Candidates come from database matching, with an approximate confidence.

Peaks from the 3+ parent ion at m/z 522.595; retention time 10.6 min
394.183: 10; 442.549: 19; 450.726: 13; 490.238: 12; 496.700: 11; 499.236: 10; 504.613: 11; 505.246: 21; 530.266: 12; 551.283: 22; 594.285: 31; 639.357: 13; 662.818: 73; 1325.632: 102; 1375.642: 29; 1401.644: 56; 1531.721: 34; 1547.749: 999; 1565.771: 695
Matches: {"QIHELQEHFQEK": "90%"}
PTMs: none; Intensity explained: 41%; Bonds covered: 3 of 11; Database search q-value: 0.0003
Peak assignments: y4 = 551.283 | y9++ = 594.285 | y10++ = 662.818 | b4-H2O = 490.238 | b11-H2O = 1401.644 | precursor = 1565.771

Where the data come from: The biological source of the sample is Nicotiana benthamiana. The sample: material: leaf; treatment: TurboID-EYFP-p14 (bait); extract: streptavidin enrichment of biotinylated proteins; dose: 200 µM biotin; time: 40 h post-infiltration plus 6 h biotin; method: timsTOF Pro 2, DDA. Digestion: trypsin.